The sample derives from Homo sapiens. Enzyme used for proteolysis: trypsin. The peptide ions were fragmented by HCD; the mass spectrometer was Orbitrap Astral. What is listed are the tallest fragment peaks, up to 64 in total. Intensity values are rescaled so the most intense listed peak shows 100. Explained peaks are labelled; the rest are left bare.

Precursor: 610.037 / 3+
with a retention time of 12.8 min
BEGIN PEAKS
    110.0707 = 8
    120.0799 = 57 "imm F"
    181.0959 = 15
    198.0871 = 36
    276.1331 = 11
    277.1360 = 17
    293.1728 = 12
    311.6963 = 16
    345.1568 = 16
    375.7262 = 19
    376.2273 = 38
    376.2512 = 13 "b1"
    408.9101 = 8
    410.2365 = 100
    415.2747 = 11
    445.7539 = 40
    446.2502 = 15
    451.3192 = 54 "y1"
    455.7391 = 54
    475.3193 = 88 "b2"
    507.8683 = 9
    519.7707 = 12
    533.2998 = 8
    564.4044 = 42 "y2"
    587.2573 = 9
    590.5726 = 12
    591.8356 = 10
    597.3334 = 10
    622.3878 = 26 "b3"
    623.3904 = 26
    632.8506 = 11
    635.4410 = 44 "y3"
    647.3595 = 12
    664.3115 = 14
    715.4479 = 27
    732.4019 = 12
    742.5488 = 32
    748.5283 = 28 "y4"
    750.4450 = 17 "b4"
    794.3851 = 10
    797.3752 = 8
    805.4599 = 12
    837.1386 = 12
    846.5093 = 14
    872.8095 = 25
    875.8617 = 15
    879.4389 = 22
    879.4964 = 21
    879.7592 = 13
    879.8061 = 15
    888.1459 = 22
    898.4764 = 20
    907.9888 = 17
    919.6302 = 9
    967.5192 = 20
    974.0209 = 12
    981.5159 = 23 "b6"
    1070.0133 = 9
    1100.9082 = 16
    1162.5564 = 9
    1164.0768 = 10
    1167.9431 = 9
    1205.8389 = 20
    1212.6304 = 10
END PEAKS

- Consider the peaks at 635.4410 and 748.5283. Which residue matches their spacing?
  A residue mass of 113.0841, that of leucine or isoleucine (L/I), matches the observed gap of 113.0873.

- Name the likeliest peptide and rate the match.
  (+304.21)-AVFQC(+57.02)AVLALK(+304.21) (almost certain)

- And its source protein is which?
  Importin-13 (IPO13, O94829), residues 817 to 827.

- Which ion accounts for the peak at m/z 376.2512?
  Ion: b1. m/z: 376.2512. Corresponds to the first residue (A), charge 1+.

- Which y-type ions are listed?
  y1, y2, y3 and y4.

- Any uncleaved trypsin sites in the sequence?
  None present.